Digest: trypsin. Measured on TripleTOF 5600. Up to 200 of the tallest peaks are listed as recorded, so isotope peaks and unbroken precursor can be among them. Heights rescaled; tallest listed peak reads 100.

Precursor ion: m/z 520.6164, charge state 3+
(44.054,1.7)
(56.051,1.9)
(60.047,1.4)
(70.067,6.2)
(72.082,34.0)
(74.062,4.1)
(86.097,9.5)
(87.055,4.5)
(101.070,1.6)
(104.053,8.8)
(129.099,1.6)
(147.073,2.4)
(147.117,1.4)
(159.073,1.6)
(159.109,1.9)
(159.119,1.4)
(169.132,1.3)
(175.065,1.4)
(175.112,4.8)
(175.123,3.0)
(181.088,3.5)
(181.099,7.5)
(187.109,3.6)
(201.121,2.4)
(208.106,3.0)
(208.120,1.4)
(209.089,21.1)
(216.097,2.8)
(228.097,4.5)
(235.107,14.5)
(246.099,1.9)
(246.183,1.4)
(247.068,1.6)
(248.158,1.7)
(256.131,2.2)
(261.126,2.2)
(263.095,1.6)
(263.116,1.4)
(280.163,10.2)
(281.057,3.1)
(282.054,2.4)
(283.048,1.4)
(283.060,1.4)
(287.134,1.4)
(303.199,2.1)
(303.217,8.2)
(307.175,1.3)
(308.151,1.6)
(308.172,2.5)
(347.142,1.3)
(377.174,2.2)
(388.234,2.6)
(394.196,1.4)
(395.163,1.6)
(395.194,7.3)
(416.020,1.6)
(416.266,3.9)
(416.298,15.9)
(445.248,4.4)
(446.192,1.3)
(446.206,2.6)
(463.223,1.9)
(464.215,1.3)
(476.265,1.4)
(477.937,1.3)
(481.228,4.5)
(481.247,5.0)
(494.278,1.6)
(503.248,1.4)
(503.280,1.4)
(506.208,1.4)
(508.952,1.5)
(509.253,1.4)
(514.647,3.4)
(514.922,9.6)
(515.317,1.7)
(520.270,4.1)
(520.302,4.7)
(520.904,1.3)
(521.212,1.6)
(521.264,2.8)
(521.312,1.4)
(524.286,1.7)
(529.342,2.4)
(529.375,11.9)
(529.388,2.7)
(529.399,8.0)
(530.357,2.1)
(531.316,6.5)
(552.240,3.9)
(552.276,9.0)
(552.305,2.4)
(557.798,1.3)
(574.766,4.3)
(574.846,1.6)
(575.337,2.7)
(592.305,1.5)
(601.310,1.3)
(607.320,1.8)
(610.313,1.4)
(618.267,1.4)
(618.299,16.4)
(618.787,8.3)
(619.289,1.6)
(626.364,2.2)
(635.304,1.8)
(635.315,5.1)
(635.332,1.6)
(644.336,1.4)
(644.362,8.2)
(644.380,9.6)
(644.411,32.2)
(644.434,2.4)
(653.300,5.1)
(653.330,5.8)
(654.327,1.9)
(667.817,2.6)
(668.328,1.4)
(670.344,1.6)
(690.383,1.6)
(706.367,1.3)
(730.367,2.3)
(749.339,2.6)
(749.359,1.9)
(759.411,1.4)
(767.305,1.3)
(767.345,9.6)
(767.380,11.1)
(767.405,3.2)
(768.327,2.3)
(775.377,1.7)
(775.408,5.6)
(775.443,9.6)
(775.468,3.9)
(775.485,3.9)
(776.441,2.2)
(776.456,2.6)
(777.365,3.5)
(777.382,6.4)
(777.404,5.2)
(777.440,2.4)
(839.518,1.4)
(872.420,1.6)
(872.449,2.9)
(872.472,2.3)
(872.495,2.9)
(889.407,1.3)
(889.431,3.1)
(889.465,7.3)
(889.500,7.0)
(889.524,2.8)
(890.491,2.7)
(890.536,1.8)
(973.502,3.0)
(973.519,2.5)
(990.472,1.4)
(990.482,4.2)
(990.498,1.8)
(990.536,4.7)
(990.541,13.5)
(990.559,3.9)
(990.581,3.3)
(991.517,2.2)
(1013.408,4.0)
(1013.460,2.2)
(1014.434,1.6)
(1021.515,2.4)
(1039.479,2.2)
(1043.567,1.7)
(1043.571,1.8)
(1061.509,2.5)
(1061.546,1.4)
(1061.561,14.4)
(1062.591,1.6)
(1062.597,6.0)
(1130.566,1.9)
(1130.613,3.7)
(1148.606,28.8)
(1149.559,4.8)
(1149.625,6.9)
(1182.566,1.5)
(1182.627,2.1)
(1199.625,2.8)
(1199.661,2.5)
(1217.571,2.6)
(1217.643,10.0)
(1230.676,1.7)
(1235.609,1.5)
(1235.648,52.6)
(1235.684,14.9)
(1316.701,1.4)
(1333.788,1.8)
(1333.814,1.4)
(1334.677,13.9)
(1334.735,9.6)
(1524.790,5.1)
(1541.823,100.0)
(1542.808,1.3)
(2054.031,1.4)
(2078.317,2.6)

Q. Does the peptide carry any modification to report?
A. No, nothing to report.

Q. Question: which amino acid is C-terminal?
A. Arginine, symbol R.

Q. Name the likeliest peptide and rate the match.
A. QPVSSATNMDILKR
Posterior probability: 0.99

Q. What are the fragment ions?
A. 60.047 is Imm-S; 70.067 is Imm-P; 72.082 is Imm-V; 74.062 is Imm-T; 86.097 is Imm-L/I; 87.055 is Imm-N; 101.070 is a1; 104.053 is Imm-M; 175.123 is y1; 187.109 is internal VS; 208.106 is b2-H2O; 209.089 is b2-NH3; 216.097 is internal TN; 287.134 is internal ATN; 303.217 is y2; 307.175 is b3-H2O; 308.172 is b3-NH3; 347.142 is internal TNM; 388.234 is y6++; 394.196 is b4-H2O; 395.194 is b4-NH3; 416.298 is y3; 445.248 is y7++; 481.247 is b5-H2O; 514.922 is prec-NH3+++; 529.388 is y4; 531.316 is y9++; 552.276 is b6-H2O; 644.411 is y5; 653.330 is b7-H2O; 654.327 is b7-H2O isotope; 767.380 is b8-H2O; 768.327 is b8-NH3; 775.443 is y6; 776.441 is y6 isotope; 872.449 is y7-NH3; 889.500 is y7; 890.491 is y7 isotope; 973.519 is y8-NH3; 990.541 is y8; 1013.408 is b10-H2O; 1014.434 is b10-NH3; 1043.571 is y9-H2O; 1061.561 is y9; 1130.613 is y10-H2O; 1148.606 is y10; 1149.625 is y10 isotope; 1217.643 is y11-H2O; 1235.648 is y11; 1316.701 is y12-H2O; 1334.735 is y12

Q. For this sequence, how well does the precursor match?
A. Theory gives m/z 520.6119; the error is then +8.7 ppm.

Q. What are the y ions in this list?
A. y1, y2, y3, y4, y5, y6, y7, y8, y9, y10, y11 and y12.

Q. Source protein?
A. Cell cycle protein GpsB (gpsB, A5VK11, Limosilactobacillus reuteri), residues 83 to 96.